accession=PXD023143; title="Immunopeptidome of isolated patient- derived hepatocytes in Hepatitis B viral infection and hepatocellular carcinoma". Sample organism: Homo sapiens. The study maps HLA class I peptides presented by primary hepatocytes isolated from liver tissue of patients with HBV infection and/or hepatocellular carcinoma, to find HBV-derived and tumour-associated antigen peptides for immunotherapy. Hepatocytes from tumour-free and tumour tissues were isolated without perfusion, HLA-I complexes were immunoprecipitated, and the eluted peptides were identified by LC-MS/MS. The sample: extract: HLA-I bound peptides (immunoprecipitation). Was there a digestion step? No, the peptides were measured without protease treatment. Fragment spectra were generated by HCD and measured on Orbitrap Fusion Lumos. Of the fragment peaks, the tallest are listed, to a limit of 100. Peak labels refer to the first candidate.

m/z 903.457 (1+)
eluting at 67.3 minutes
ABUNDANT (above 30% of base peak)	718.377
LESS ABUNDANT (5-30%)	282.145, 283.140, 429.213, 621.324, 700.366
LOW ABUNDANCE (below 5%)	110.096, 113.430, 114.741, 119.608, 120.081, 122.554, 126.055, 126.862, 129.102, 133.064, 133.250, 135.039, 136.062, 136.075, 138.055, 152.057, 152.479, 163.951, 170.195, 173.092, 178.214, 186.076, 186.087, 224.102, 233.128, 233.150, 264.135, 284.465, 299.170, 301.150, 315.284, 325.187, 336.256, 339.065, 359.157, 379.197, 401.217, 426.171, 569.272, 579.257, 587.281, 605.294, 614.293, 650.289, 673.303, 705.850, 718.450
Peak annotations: y(2) (233.150), y(6) (621.324), y(7) (718.377), b(2) (186.087), b(3) (283.140), b(6) (614.293), y(7)-H2O (700.366), internal-PPS-H2O (264.135), internal-PPS (282.145), internal-PPSF (429.213), internal-PPSFGT (587.281), Imm-F (120.081)
Proposed sequence: NAPPSFGTL
Chance of being right: 0.95
Modified residues: none | Monoisotopic mass: 902.4498 Da | Intensity explained: 65% | Source protein: Apoptosis-stimulating of p53 protein 2 (TP53BP2, Q13625) | Residues: 467-475 | Protein's organism: Homo sapiens